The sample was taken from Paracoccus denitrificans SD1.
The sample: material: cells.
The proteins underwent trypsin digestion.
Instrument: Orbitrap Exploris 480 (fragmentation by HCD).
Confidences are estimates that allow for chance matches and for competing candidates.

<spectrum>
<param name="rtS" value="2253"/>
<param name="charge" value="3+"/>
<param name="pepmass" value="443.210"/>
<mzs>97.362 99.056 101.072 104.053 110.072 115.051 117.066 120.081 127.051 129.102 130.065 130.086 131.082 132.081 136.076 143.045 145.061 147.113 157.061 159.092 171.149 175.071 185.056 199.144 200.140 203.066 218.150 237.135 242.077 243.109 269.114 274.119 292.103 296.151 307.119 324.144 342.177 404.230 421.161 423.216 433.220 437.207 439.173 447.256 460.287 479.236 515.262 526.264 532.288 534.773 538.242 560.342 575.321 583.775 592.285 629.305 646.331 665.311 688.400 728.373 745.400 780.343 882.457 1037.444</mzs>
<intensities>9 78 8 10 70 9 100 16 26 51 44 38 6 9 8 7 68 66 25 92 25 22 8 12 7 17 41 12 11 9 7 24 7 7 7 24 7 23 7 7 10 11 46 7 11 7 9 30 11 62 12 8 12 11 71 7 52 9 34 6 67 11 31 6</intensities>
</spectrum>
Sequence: GSDWHVNQWAK
Confidence: firm, 99%
Molecular formula: C60H82N18O17; Calculated mass: 1326.6105 Da; Cleavages seen: 9 of 10; Protein match: 2,3,4,5-tetrahydropyridine-2,6-dicarboxylate N-succinyltransferase (dapD, A1B507); Position in protein: 51-61; Precursor neutral mass: 1326.608 Da; Order not shown by the fragments: G1-S2
Ions assigned: {"101.072": "imm. Q", "110.072": "imm. H", "117.066": "a2", "127.051": "b2-H2O", "129.102": "y1-H2O", "130.086": "y1-NH3", "145.061": "b2", "147.113": "y1", "159.092": "imm. W", "175.071": "internal SD-CO", "185.056": "internal SD-H2O", "200.140": "y2-H2O", "203.066": "internal SD", "218.150": "y2", "237.135": "internal HV", "242.077": "b3-H2O", "243.109": "internal NQ", "296.151": "internal WH-CO", "324.144": "internal WH", "342.177": "internal VNQ", "404.230": "y3", "423.216": "internal WHV", "433.220": "y7-NH3++", "437.207": "parent-H2O+++", "439.173": "internal DWH", "479.236": "internal HVNQ", "515.262": "y4-NH3", "526.264": "y8-NH3++", "532.288": "y4", "534.773": "y8++", "538.242": "internal DWHV", "583.775": "y9-NH3++", "592.285": "y9++", "629.305": "y5-NH3", "646.331": "y5", "728.373": "y6-NH3", "745.400": "y6", "882.457": "y7"}